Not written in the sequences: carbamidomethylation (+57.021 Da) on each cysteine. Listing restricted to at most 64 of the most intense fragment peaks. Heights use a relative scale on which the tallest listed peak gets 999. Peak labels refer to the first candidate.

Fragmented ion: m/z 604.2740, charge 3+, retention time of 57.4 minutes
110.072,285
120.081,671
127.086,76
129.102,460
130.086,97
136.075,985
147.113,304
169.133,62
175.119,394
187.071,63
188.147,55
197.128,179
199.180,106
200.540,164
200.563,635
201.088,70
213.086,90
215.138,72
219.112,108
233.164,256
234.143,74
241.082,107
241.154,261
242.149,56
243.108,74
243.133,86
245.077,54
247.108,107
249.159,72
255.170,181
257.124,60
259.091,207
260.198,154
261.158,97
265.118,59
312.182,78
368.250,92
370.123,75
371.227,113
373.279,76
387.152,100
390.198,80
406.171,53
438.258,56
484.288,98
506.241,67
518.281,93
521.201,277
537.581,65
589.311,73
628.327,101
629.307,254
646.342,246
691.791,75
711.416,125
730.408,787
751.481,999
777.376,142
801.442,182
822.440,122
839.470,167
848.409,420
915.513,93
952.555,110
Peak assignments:
147.113	y1 +K
260.198	y2 +L
518.281	y4 +EE
646.342	y5 +Q
777.376	y6 +M
848.409	y7 +A
261.158	b2 +FL
390.198	b3 +E
129.102	y1-H2O
130.086	y1-NH3
371.227	y3-H2O
628.327	y5-H2O
629.307	y5-NH3
233.164	a2
387.152	internal QEE
120.081	imm F
Ranking: {"FLEEEDAEAMQEELK": "almost certain"}
Calculated monoisotopic mass: 1809.7979 Da; Precursor error: +1.3 ppm; Matched intensity: 30%; Bond coverage: 8 of 14; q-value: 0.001; Protein match: Troponin C type IIa isoform X1 (TpnCIIa, A0A7M7MQP9); Location: 74-88; Protein's organism: Apis mellifera; Neutral mass: 1809.800 Da

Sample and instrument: The biological source of the sample is Apis mellifera. Proteolysis was carried out with trypsin. Spectra from Q Exactive.